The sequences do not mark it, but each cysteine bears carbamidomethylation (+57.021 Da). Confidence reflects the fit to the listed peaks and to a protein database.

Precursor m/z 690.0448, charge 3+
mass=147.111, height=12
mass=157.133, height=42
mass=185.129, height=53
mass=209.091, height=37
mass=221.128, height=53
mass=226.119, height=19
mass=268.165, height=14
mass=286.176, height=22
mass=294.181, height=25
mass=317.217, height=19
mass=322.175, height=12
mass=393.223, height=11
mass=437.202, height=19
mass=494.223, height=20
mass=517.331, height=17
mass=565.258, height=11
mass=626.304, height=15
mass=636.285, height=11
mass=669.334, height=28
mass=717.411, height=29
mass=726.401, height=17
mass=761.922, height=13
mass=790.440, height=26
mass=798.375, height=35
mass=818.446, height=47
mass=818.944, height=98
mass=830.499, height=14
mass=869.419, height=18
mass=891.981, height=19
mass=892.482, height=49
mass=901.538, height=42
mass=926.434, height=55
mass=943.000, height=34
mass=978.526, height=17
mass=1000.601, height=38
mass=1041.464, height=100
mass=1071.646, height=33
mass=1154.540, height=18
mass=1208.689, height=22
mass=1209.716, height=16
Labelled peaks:
147.111 → y1
157.133 → a2
185.129 → b2
268.165 → b3-H2O
286.176 → b3
317.217 → y3
517.331 → y5
717.411 → y7
818.446 → y18(2+)
830.499 → y8
891.981 → y19(2+)
901.538 → y9
1000.601 → y10
1071.646 → y11
1208.689 → y12
Putative peptide: LATFGGAGGQHAVAIAESLGIK
Conf.: 0.99
Modified residues: none | Elemental formula: C92H150N26O28 | Calculated mass: 2067.1113 Da | Matched intensity: 36% | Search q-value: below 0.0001 | Measured neutral mass: 2067.113 Da | Residues the ladder does not order: L1-A2, G5-Q10, A16-E17, S18-L19, G20-I21

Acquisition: Source species: Sordaria macrospora. Conditions of this sample: strain: R19027 (wild type); genotype: wild type; genome: PRJNA391581; material: mycelium; time: 7 days; medium: BMM liquid medium; method: trypsin digestion, pH 8. Peptides were generated by digestion with trypsin.